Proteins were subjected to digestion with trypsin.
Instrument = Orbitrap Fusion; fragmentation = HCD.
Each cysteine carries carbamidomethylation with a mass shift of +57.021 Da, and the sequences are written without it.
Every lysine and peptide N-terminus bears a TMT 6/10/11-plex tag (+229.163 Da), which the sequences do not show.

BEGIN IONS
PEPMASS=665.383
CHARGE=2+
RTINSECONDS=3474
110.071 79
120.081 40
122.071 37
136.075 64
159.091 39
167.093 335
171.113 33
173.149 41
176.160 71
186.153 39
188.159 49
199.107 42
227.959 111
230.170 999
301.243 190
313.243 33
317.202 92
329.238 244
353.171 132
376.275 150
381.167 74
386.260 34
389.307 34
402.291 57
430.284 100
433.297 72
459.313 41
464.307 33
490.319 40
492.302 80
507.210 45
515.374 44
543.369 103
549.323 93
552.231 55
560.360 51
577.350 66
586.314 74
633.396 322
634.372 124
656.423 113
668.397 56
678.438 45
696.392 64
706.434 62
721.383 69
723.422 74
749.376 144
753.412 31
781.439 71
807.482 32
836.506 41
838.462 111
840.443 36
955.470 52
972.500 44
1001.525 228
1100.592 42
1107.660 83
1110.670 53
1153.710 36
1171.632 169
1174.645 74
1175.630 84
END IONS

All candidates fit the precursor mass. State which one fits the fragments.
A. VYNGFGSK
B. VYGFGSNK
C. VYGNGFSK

Choose B, VYGFGSNK. The number of matched b and y ions is 5 for A, 13 for B and 7 for C.

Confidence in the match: high, 99%
Peak assignments: 230.170 = cleaved tag; 329.238 = b1; 1001.525 = y7; 301.243 = a1; 376.275 = y1; 634.372 = y4; 838.462 = y6; 549.323 = b3; 492.302 = b2; 781.439 = y5; 577.350 = y3; 696.392 = b4; 136.075 = imm Y; 668.397 = a4; 120.081 = imm F; 490.319 = y2; 840.443 = b6; 464.307 = a2; 753.412 = b5